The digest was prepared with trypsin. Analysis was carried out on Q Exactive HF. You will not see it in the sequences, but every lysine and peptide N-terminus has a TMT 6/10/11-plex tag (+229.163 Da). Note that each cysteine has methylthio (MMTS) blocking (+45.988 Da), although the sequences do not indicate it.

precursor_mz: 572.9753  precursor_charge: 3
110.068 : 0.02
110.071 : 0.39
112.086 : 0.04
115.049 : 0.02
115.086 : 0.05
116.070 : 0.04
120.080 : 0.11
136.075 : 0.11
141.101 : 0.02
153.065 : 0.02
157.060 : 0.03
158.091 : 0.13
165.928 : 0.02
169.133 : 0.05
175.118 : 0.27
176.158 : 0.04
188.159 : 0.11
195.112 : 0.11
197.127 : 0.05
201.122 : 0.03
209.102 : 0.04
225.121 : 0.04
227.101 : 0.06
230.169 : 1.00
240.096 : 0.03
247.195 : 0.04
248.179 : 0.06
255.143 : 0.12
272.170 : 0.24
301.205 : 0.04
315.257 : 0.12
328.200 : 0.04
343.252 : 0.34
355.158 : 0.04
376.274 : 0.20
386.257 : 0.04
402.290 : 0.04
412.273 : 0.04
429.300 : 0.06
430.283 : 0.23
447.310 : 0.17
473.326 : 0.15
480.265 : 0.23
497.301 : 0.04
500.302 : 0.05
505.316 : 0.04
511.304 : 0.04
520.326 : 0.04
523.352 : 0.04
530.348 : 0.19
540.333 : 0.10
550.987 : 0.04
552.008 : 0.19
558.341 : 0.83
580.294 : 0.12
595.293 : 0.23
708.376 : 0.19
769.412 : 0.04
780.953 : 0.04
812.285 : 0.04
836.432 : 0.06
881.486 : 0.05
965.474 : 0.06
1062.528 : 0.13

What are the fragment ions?
175.118 y(1) +R
272.170 y(2) +P
480.265 y(4) +AH
595.293 y(5) +D
708.376 y(6) +L
836.432 y(7) +Q
965.474 y(8) +E
1062.528 y(9) +P
580.294 y(10)^2+ +P
343.252 b(1) +L
430.283 b(2) +S
558.341 b(3) +Q
881.486 b(6) +PPE
158.091 y(1)-NH3
255.143 y(2)-NH3
412.273 b(2)-H2O
540.333 b(3)-H2O
315.257 a(1)
402.290 a(2)
530.348 a(3)
195.112 internal PP
209.102 internal AH
227.101 internal PE
355.158 internal PEQ
110.071 imm(H)
112.086 imm(R-NH3)
230.169 tag ion

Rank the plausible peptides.
LSQPPEQLDAHPR
Certainty: 0.99

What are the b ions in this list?
b1, b2, b3 and b6.

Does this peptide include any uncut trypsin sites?
No.

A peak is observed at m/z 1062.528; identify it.
mz=1062.528; ion=y(9); description=the last 9 residues (PEQLDAHPR), charge 1+

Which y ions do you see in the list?
y1, y2, y4, y5, y6, y7, y8, y9 and y10.